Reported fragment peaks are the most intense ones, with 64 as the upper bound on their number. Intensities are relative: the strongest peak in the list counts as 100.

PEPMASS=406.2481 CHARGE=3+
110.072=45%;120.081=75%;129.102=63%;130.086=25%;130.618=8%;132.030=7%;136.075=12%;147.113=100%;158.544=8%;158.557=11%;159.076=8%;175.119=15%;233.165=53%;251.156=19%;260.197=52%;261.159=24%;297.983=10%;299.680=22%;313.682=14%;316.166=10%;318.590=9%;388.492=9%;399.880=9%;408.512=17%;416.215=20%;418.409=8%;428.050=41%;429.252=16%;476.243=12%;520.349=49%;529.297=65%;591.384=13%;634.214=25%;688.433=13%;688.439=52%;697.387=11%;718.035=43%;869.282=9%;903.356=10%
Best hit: SAKELPAFIIK (confidence 99%)
Molecular formula: C58H97N13O15; From protein: UDP-galactopyranose mutase (glf, P37747); Species: Escherichia coli
Marked peaks:
110.072=45% [?];120.081=75% [imm. F];129.102=63% [y1-H2O];130.086=25% [y1-NH3];130.618=8% [?];132.030=7% [?];136.075=12% [?];147.113=100% [y1];158.544=8% [?];158.557=11% [?];159.076=8% [b2];175.119=15% [?];233.165=53% [FI-CO internal];251.156=19% [?];260.197=52% [y2];261.159=24% [FI internal];297.983=10% [?];299.680=22% [?];313.682=14% [b6++];316.166=10% [PAF internal];318.590=9% [?];388.492=9% [?];399.880=9% [?];408.512=17% [?];416.215=20% [b4];418.409=8% [?];428.050=41% [?];429.252=16% [LPAF internal];476.243=12% [?];520.349=49% [y4];529.297=65% [b5];591.384=13% [y5];634.214=25% [?];688.433=13% [?];688.439=52% [y6];697.387=11% [b7];718.035=43% [?];869.282=9% [?];903.356=10% [?]

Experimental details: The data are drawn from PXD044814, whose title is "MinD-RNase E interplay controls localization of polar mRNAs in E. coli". The specimen is from Escherichia coli. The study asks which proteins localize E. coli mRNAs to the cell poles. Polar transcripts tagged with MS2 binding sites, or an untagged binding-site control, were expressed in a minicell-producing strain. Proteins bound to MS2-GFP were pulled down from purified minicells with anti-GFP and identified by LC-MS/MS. Digestion was done with trypsin. Instrument = Q Exactive Plus. Fragment m/z values are singly charged equivalents where a charge could be assigned, and as recorded otherwise.